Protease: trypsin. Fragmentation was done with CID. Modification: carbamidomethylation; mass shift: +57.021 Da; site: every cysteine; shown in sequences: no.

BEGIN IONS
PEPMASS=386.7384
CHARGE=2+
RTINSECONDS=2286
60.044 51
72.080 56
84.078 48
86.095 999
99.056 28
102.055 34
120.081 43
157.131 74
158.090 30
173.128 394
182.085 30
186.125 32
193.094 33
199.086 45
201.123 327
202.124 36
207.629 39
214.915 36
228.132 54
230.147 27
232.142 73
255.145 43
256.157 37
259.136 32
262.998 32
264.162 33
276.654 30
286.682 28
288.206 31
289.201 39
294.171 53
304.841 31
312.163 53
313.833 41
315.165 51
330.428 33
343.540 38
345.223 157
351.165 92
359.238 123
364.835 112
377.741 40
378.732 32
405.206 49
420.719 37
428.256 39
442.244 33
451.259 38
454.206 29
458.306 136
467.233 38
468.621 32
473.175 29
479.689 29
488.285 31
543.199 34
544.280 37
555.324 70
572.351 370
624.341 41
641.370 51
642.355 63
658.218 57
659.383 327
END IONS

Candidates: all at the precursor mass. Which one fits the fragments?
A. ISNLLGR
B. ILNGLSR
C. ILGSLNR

Best fit: A
Counting the matched b and y ions gives 9 for A, 1 for B and 1 for C.

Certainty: high
Fragment annotation:
- 86.095: immonium L/I
- 173.128: a2
- 572.351: y5
- 659.383: y6
- 201.123: b2
- 345.223: y3
- 458.306: y4
- 232.142: y2
- 555.324: y5-NH3
- 642.355: y6-NH3
- 228.132: internal NL
- 641.370: y6-H2O
- 315.165: b3
- 60.044: immonium S
- 428.256: b4
- 158.090: y1-NH3
- 286.682: y5^2